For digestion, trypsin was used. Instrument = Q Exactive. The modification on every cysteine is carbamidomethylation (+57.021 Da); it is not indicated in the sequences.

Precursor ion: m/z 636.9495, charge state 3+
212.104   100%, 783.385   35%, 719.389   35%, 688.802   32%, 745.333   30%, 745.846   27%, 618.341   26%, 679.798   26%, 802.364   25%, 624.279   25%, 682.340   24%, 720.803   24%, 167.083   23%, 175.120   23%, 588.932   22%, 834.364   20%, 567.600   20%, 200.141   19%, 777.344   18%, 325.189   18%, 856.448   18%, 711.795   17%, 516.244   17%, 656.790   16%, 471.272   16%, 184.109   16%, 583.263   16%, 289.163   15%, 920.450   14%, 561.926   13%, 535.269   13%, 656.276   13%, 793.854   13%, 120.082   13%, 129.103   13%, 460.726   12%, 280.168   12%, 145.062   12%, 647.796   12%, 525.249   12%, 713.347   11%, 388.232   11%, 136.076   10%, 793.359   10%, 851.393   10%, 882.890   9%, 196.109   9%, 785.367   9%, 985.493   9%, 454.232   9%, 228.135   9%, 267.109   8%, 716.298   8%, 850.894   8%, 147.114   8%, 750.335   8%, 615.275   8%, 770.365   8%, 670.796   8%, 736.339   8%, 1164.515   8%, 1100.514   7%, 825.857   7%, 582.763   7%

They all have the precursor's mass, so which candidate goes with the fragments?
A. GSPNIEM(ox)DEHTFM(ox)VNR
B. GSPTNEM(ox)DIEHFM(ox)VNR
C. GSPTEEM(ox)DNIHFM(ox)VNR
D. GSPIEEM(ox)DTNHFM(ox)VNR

A = GSPNIEM(ox)DEHTFM(ox)VNR.

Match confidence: 99%
Interpreted peaks:
y6: 783.385
y6-CH4SO: 719.389
y11-CH4SO²⁺: 688.802
y5-CH4SO: 618.341
y13-CH4SO²⁺: 802.364
y10-CH4SO²⁺: 624.279
y5: 682.340
y11²⁺: 720.803
y1: 175.120
y14³⁺: 588.932
y13²⁺: 834.364
y12²⁺: 777.344
PNI internal: 325.189
y7-CH4SO: 856.448
y11-H2O²⁺: 711.795
y8-H2O²⁺: 516.244
y4-CH4SO: 471.272
y2: 289.163
y7: 920.450
y4: 535.269
y10²⁺: 656.276
immonium F: 120.082
y7²⁺: 460.726
b2: 145.062
y8²⁺: 525.249
y3: 388.232
y14-CH4SO²⁺ M+1: 851.393
y14²⁺: 882.890
y8-CH4SO: 985.493
PNIE internal: 454.232
PNIEM(ox)D internal: 716.298
y14-CH4SO²⁺: 850.894
y9: 1164.515
y9-CH4SO: 1100.514
y13-NH3²⁺: 825.857
y9²⁺: 582.763